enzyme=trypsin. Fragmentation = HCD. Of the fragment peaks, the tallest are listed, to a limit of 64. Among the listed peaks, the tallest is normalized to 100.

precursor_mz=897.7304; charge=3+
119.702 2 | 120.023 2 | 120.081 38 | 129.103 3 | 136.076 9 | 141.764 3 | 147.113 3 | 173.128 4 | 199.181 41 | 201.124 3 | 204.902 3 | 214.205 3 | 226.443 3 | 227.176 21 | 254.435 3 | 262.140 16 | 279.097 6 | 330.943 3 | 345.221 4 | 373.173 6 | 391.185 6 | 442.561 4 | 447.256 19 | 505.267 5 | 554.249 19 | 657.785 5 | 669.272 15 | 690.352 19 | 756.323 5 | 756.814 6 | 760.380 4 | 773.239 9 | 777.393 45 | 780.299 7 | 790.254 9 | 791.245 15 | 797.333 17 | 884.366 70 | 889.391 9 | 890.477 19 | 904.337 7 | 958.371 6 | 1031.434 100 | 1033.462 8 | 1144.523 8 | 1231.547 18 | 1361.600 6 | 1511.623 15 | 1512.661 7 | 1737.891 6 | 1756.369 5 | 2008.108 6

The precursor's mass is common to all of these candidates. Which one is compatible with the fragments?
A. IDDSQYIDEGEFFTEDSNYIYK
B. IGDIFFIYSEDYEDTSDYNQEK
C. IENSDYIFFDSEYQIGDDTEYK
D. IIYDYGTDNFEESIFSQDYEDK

Answer: D (IIYDYGTDNFEESIFSQDYEDK). Totals of matched b and y ions: 1 for A, 1 for B, 2 for C and 12 for D.

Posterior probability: 99%
Assigned peaks: 120.08 is imm(F), 129.10 is y1-H2O, 136.08 is imm(Y), 147.11 is y1, 173.13 is internal-SI-CO, 199.18 is a2, 201.12 is internal-SI, 227.18 is b2, 262.14 is y2, 279.10 is internal-YD, 373.17 is y3-H2O, 391.19 is y3, 505.27 is b4, 554.25 is y4, 669.27 is y5, 780.30 is y6-NH3, 797.33 is y6, 884.37 is y7, 1031.43 is y8, 1144.52 is y9, 1231.55 is y10